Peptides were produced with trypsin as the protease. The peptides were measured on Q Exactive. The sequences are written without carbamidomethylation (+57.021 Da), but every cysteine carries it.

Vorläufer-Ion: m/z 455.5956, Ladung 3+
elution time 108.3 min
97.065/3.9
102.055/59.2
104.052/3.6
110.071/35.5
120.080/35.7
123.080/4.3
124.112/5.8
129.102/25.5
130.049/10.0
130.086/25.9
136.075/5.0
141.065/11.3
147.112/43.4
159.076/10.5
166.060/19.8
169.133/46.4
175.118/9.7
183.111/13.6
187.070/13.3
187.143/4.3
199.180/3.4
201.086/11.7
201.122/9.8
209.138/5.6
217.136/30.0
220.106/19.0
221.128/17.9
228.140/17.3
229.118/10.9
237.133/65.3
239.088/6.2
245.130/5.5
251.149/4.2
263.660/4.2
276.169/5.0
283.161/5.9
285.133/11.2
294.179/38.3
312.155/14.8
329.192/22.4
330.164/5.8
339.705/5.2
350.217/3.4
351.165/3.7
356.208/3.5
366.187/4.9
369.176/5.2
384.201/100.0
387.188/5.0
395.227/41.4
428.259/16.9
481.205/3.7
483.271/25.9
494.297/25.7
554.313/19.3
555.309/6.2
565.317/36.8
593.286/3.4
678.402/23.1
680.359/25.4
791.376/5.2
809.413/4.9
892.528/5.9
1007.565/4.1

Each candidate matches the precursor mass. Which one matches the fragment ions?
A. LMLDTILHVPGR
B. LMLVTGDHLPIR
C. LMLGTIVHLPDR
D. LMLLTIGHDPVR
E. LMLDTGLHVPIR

LMLDTILHVPGR, candidate A.

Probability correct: 99%
Annotation: y1 at 175.118; y3 at 329.192; y4 at 428.259; y5 at 565.317; y5²⁺ at 283.161; y6 at 678.402; y6²⁺ at 339.705; y8 at 892.528; y9 at 1007.565; b2 at 245.130; a2 at 217.136; immonium M at 104.052; immonium H at 110.071
Likely interfering peptide: VHFVAEGEVTFK [z=3] - y1 at 147.112; b2 at 237.133; y2 at 294.179; b3 at 384.201; y3 at 395.227; b4 at 483.271; y4 at 494.297; y6 at 680.359